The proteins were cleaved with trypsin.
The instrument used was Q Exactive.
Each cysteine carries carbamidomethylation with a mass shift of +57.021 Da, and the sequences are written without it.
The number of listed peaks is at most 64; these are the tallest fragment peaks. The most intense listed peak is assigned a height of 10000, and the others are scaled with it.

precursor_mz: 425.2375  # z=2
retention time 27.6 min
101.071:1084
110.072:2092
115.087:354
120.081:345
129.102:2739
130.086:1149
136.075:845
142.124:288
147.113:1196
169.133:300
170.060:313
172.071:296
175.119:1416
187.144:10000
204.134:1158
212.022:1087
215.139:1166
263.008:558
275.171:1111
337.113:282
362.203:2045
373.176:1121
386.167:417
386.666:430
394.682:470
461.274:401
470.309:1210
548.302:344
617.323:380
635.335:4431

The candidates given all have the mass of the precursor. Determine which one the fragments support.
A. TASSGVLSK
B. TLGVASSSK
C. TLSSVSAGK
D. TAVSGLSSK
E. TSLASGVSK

It is C, TLSSVSAGK. In terms of matched b and y ions, the counts are 1 for A, 3 for B, 8 for C, 1 for D and 2 for E.

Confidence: very high
Peak assignments:
ion	m/z
y1-18	129.102
y1-17	130.086
y1	147.113
a2	187.144
y2	204.134
b2	215.139
y3	275.171
y4	362.203
y5	461.274
y6	548.302
y7-18	617.323
y7	635.335